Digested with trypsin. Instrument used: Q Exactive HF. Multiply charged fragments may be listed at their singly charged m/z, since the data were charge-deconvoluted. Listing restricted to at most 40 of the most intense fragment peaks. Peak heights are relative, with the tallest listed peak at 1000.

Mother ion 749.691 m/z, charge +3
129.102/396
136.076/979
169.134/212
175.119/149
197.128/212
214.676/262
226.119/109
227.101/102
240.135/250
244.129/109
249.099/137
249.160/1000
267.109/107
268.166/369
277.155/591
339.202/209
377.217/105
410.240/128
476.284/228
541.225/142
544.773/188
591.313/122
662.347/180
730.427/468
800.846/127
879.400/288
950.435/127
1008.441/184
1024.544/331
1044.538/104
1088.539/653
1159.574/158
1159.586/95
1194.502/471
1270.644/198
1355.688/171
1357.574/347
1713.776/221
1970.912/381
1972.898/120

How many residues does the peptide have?
It has 20 residues.

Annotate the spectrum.
175.119 y1 +R
377.217 y3 +TT
476.284 y4 +V
591.313 y5 +D
662.347 y6 +A
879.400 y8 +GC[+57.0215]
1008.441 y9 +E
1194.502 y11 +GE
1357.574 y12 +Y
800.846 y14 2+ +DK
1713.776 y15 +I
950.435 y17 2+ +SV
1970.912 y18 +A
277.155 b2 +YL
249.160 a2
244.129 internal DK
136.076 Imm-Y

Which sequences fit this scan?
YLASVIDKYGEEGC[+57.0215]ADVTTR
Probability correct: 99%

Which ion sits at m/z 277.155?
Ion: b2. m/z: 277.155. Corresponds to the first 2 residues (YL), charge 1+.

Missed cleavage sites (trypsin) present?
Total missed: 1 (after K8).